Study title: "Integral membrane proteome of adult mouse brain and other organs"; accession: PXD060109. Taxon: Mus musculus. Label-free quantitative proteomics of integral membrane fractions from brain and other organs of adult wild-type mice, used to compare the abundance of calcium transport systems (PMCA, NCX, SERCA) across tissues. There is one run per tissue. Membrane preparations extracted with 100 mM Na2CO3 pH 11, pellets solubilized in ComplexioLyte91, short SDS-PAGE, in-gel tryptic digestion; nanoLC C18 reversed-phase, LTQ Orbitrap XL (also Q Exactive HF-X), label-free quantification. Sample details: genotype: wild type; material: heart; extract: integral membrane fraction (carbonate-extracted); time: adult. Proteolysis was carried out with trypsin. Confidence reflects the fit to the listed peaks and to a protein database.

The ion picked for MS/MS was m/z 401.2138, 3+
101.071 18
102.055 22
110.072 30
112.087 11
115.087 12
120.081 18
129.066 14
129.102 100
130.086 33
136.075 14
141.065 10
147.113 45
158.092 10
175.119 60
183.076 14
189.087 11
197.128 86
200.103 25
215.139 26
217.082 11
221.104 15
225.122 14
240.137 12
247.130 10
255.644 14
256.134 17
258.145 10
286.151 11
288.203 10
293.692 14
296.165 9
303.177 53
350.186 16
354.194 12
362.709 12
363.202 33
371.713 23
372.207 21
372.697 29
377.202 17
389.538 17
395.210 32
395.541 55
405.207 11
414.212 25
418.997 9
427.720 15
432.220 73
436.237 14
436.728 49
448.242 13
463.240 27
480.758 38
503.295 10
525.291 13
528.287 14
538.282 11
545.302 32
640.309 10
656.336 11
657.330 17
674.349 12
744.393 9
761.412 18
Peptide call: QRKDELEQR
Chance of being right: 99%
Molecular formula: C48H84N18O18
Theoretical neutral mass: 1200.6211 Da
Bond coverage: 5 of 8
Neutral mass: 1200.620 Da
Assigned peaks: y1+ = 175.12; y2+ = 303.18; y3+ = 432.22; y4+ = 545.30; y5+ = 674.35; b4+ = 528.29; b5+ = 657.33; y1-NH3+ = 158.09; y2-NH3+ = 286.15; y3-H2O+ = 414.21; y5-H2O+ = 656.34; b4-H2O++ = 255.64; b4-NH3++ = 256.13; b5-NH3+ = 640.31; b6-NH3++ = 377.20; a1+ = 101.07; parent-H2O+++ = 395.21; parent-NH3+++ = 395.54; immonium E = 102.06; immonium R-NH3 = 112.09